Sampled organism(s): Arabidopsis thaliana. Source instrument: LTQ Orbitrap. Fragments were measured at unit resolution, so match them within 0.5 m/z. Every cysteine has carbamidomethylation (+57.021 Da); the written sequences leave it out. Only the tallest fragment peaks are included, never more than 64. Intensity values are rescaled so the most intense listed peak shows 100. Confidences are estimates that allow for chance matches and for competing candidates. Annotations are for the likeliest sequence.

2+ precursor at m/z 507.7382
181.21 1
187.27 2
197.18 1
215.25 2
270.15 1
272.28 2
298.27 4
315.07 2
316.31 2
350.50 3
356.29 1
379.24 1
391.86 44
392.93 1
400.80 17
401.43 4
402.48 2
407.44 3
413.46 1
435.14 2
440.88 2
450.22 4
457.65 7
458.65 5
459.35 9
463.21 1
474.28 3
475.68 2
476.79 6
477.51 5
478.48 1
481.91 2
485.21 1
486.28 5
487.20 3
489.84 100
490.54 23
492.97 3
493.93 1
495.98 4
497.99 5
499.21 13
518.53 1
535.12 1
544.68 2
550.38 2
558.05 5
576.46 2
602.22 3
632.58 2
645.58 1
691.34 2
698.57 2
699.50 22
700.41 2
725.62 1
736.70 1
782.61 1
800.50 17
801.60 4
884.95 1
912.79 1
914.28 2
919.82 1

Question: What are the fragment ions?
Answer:
272.28	y2
602.22	y4
699.50	y5
350.50	y5²⁺
800.50	y6
400.80	y6²⁺
215.25	b2
391.86	y6-H2O²⁺
298.27	b3-H2O
700.41	y5 iso1
801.60	y6 iso1

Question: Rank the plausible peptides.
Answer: {"LTTPYS(ph)PR": "95%"}

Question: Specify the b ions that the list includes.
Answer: b2.

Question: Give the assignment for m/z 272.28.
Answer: m/z 272.28 represents y2, namely the last 2 residues (PR), charge 1+.

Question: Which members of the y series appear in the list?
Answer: y2, y4, y5 and y6.